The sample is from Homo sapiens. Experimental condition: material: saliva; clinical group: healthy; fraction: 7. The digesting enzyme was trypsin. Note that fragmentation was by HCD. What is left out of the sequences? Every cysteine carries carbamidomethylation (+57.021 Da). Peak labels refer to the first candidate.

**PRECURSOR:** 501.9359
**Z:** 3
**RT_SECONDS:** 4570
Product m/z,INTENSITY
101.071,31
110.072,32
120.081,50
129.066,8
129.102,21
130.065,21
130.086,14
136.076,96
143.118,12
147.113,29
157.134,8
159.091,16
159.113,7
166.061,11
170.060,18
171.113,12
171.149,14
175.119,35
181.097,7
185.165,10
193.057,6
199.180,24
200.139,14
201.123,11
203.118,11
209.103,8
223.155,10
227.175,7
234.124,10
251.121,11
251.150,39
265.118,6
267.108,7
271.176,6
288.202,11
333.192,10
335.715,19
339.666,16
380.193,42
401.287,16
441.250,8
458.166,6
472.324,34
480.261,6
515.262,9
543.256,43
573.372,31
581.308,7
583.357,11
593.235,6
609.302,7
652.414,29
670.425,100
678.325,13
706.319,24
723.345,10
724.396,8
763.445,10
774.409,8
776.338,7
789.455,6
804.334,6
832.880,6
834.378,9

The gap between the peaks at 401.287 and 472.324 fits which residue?
The gap comes to 71.037. The residue that fits is alanine (A), residue mass 71.037.

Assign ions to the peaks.
y1 (175.119) | y2 (288.202) | y3 (401.287) | y4 (472.324) | y5 (573.372) | y6 (670.425) | y6²⁺ (335.715) | b2 (251.150) | b3 (380.193) | b4 (543.256) | b5 (706.319) | b6 (834.378) | y2-NH3 (271.176) | y6-H2O (652.414) | a2 (223.155) | a4 (515.262) | a5 (678.325) | int LL-CO (199.180) | int LL (227.175) | int HE (267.108) | int HEYY (593.235) | imm(Q) (101.071) | imm(H) (110.072) | imm(Y) (136.076)

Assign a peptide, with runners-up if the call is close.
#1 LHEYYQPTALLR, 0.99